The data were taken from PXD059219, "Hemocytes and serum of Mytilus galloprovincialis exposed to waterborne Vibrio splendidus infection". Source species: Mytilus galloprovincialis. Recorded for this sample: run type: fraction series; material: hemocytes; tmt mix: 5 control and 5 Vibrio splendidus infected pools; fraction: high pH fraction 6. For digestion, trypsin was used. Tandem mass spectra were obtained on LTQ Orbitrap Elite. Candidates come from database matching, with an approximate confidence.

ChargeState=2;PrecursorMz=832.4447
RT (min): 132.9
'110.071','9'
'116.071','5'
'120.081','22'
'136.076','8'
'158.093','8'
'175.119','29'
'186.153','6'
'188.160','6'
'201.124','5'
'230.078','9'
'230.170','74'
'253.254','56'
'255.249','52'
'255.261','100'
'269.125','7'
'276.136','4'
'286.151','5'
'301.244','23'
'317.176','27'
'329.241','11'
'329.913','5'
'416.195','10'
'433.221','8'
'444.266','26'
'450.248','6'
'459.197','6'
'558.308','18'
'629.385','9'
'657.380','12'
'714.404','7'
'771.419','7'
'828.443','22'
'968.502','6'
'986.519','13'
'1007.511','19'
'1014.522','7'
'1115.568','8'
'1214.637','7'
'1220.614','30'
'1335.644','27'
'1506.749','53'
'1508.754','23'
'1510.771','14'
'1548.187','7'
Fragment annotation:
- y1+ +R, 175.119
- y3+ +FQ, 450.248
- y9+, 1007.511
- y11+ +NV, 1220.614
- y12+ +D, 1335.644
- b1+ +[TMT6plex]-V, 329.241
- b2+ +D, 444.266
- b3+ +N, 558.308
- b4+ +V, 657.380
- b5+ +G, 714.404
- b6+ +G, 771.419
- b7+ +G, 828.443
- b8+ +W, 1014.522
- b9+ +T, 1115.568
- b10+ +V, 1214.637
- y1-NH3+, 158.093
- y2-NH3+, 286.151
- y3-NH3+, 433.221
- a1+, 301.244
- a4+, 629.385
- imm(F), 120.081
- intact tag, 230.170
Best candidate: [TMT6plex]-VDNVGGGWTVFQR (prob. 0.99)
PTMs: a TMT 6/10/11-plex tag on the N-terminus; Theoretical neutral mass: 1662.8681 Da; Precursor error: +4.1 ppm; Share of listed intensity explained: 47%; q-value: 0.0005; Observed mass: 1662.875 Da